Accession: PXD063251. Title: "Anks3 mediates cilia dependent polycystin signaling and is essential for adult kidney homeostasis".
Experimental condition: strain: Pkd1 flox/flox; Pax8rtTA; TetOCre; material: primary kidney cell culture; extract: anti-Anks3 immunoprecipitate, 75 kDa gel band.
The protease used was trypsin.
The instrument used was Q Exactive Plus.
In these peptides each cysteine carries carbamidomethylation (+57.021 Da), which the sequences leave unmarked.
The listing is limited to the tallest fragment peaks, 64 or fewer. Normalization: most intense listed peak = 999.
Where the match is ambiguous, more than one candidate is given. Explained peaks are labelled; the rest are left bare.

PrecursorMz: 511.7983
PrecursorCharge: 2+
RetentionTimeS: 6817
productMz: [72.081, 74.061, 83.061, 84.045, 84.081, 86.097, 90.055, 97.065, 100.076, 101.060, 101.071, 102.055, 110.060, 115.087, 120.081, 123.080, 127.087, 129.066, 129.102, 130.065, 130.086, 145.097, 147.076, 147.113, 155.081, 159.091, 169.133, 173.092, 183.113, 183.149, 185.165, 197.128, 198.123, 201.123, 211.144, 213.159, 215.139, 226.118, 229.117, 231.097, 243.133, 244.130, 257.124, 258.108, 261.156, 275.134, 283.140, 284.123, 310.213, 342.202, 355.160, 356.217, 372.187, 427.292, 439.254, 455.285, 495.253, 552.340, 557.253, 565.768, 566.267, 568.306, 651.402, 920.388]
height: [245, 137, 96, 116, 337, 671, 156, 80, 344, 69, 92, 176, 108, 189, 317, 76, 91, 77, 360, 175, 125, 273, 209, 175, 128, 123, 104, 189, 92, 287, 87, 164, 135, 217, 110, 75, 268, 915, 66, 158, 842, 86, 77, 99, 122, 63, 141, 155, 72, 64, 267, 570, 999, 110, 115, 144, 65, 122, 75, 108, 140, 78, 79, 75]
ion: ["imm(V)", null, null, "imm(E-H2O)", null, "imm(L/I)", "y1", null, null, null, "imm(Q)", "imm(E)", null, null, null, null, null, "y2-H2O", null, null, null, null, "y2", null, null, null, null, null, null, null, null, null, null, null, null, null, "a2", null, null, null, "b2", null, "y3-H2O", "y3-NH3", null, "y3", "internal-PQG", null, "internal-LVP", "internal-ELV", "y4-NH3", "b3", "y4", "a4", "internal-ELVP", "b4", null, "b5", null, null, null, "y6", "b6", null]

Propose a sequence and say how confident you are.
{"LELVPVPQGA": "99%"}

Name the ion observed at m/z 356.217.
The peak at m/z 356.217 is the ion b3, which here means the first 3 residues (LEL), charge 1+.